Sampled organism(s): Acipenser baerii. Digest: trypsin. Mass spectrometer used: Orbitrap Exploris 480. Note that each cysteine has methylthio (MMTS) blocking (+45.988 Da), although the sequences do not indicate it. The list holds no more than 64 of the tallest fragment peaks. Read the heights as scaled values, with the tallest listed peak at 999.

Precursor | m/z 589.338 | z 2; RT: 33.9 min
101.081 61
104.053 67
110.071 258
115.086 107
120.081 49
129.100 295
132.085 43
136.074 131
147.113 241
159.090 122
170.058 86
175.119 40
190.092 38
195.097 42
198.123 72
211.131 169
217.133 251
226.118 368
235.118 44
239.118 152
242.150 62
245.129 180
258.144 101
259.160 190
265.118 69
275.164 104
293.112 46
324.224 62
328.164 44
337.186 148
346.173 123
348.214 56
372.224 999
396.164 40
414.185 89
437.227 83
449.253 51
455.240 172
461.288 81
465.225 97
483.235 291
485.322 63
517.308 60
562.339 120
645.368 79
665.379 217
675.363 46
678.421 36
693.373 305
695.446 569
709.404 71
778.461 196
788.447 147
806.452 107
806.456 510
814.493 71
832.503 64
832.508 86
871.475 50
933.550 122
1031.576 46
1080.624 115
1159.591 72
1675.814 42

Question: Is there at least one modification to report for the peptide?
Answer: No modification to report.

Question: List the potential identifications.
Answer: PFTHPLIPQK (secure)

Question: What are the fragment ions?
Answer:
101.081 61 unknown
104.053 67 unknown
110.071 258 immonium H
115.086 107 unknown
120.081 49 immonium F
129.100 295 unknown
132.085 43 unknown
136.074 131 unknown
147.113 241 y1
159.090 122 unknown
170.058 86 unknown
175.119 40 unknown
190.092 38 unknown
195.097 42 unknown
198.123 72 internal PQ-CO
211.131 169 unknown
217.133 251 a2
226.118 368 internal PQ
235.118 44 internal HP
239.118 152 unknown
242.150 62 unknown
245.129 180 b2
258.144 101 y2-NH3
259.160 190 unknown
265.118 69 unknown
275.164 104 unknown
293.112 46 unknown
324.224 62 unknown
328.164 44 b3-H2O
337.186 148 unknown
346.173 123 b3
348.214 56 unknown
372.224 999 y3
396.164 40 unknown
414.185 89 unknown
437.227 83 unknown
449.253 51 internal THPL
455.240 172 a4
461.288 81 internal HPLI
465.225 97 b4-H2O
483.235 291 b4
485.322 63 unknown
517.308 60 unknown
562.339 120 unknown
645.368 79 unknown
665.379 217 a6
675.363 46 b6-H2O
678.421 36 y6-NH3
693.373 305 b6
695.446 569 y6
709.404 71 unknown
778.461 196 a7
788.447 147 b7-H2O
806.452 107 unknown
806.456 510 b7
814.493 71 unknown
832.503 64 y7
832.508 86 unknown
871.475 50 unknown
933.550 122 y8
1031.576 46 b9
1080.624 115 y9
1159.591 72 unknown
1675.814 42 unknown

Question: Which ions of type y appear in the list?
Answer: y1, y3, y6, y7, y8 and y9.

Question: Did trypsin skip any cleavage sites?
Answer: No missed sites.

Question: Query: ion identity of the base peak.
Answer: The peak at m/z 372.224 is y3: the last 3 residues (PQK), charge 1+.